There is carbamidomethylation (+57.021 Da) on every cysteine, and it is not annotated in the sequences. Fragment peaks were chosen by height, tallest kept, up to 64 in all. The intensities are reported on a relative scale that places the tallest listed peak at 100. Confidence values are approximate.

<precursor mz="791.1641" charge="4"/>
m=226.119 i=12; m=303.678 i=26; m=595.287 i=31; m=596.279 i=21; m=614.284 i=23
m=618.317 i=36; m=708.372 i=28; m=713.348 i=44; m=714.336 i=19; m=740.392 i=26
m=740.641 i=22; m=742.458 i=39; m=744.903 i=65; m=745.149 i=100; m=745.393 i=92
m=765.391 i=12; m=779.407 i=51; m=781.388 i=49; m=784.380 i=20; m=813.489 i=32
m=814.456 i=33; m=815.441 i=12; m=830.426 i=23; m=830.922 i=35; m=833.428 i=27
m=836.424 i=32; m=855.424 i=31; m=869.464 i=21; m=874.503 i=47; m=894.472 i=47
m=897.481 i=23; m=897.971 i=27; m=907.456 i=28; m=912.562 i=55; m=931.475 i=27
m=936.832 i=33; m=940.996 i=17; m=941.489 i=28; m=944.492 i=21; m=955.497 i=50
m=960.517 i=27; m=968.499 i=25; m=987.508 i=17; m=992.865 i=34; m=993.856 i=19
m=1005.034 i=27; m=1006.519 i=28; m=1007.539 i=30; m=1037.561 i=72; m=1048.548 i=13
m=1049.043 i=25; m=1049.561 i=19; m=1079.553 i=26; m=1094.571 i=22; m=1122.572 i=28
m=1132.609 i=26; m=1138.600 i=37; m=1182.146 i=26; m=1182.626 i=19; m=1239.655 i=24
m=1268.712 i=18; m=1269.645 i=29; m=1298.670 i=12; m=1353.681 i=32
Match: NAPAGSETAVAALKSALNAANTTYETVQKAAK (90%)
Mods: none; Formula: C135H225N39O48; Monoisotopic mass: 3160.6364 Da; Error: -2.9 ppm; Explained intensity: 24%; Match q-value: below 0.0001; Protein: Phasin (PHA-granule associated protein) (VL15_23155, A0A0J5WHF0); Residues: 123-154; Residues whose order the peaks leave open: N1-A2, G5-A9, A11-L13, A16-A19, E25-K32
Matched peaks:
ion	m/z
internal PAG	226.119
b19++	869.464
y8	874.503
y17++	897.481
y28+++	936.832
y18++	940.996
y18++ isotope	941.489
y29+++	960.517
y30+++	992.865
y19++	1005.034
y9	1037.561
y22++	1132.609
y10	1138.600
y23++	1182.146
y11	1239.655
y12	1353.681
Probable co-eluting peptide: EAIFDILYGEGISR [z=2] - y6 618.317, y7 781.388, y8 894.472, y10 1122.572, y11 1269.645

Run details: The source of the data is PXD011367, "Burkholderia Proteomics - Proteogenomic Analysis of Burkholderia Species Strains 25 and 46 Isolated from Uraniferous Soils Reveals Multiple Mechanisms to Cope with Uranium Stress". The sample analysed here came from Burkholderia sp. H5.7(2011). The sample: strain: SRS-46; genome: SAMN08567954; material: cells; treatment: uranyl nitrate; dose: 1000 µM uranium; time: 1 day; medium: 4 M medium with 0.04% yeast extract. Proteins were cut into peptides with trypsin. Mass spectrometer: Q Exactive.